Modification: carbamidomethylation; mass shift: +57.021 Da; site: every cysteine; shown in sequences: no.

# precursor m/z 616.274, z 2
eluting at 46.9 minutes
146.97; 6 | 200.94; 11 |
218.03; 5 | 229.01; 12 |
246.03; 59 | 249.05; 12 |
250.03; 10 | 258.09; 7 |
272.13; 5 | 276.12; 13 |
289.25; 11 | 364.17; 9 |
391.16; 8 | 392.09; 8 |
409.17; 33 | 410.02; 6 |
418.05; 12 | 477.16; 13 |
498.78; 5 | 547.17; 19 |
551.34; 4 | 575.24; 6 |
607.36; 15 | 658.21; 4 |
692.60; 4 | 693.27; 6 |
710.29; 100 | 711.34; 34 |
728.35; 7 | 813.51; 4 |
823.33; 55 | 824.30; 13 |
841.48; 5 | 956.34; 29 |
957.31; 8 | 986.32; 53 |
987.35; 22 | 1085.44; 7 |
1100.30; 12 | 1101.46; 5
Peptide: MNYIYEENR
Match confidence: 0.99
PTMs: none | Chemical formula: C53H78N14O18S | Calculated monoisotopic mass: 1230.5339 Da | Intensity explained: 75% | Cleavages seen: 7 of 8 | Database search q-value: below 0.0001 | Protein match: Uncharacterized protein (HMPREF0389_00946, D6GQH1) | Residues: 1-9 | Taxon: Filifactor alocis | Order not shown by the fragments: N8-R9
Annotation:
146.97; 6 <unknown> | 200.94; 11 <unknown> |
218.03; 5 <a2> | 229.01; 12 <b2-NH3> |
246.03; 59 <b2> | 249.05; 12 <unknown> |
250.03; 10 <unknown> | 258.09; 7 <unknown> |
272.13; 5 <y2-NH3> | 276.12; 13 <unknown> |
289.25; 11 <y2> | 364.17; 9 <unknown> |
391.16; 8 <b3-H2O> | 392.09; 8 <b3-NH3> |
409.17; 33 <b3> | 410.02; 6 <b3 13C> |
418.05; 12 <y3> | 477.16; 13 <unknown> |
498.78; 5 <unknown> | 547.17; 19 <y4> |
551.34; 4 <unknown> | 575.24; 6 <unknown> |
607.36; 15 <precursor-H2O²⁺> | 658.21; 4 <unknown> |
692.60; 4 <unknown> | 693.27; 6 <y5-NH3> |
710.29; 100 <y5> | 711.34; 34 <y5 13C> |
728.35; 7 <unknown> | 813.51; 4 <unknown> |
823.33; 55 <y6> | 824.30; 13 <y6 13C> |
841.48; 5 <unknown> | 956.34; 29 <unknown> |
957.31; 8 <unknown> | 986.32; 53 <y7> |
987.35; 22 <y7 13C> | 1085.44; 7 <unknown> |
1100.30; 12 <y8> | 1101.46; 5 <y8 13C>

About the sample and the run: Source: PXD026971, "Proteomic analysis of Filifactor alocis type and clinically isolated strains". The material is from Filifactor alocis. Plate-grown cells (FAA, anaerobic, 3 days) suspended in PBS, digested with PreOmics iST kit; nano-LC C18 (EASY-Spray) 110 min gradient, Orbitrap Fusion DDA, HCD ion trap MS/MS; pooled reference sample for Progenesis label-free quantification. Recorded for this sample: material: cells; medium: fastidious anaerobe agar; time: 3 days; extract: tryptic digest (PreOmics iST). Proteins were subjected to digestion with trypsin. Fragmentation was carried out by HCD, with Orbitrap Fusion as the instrument. Low-resolution MS/MS; allow 0.5 m/z on fragment masses.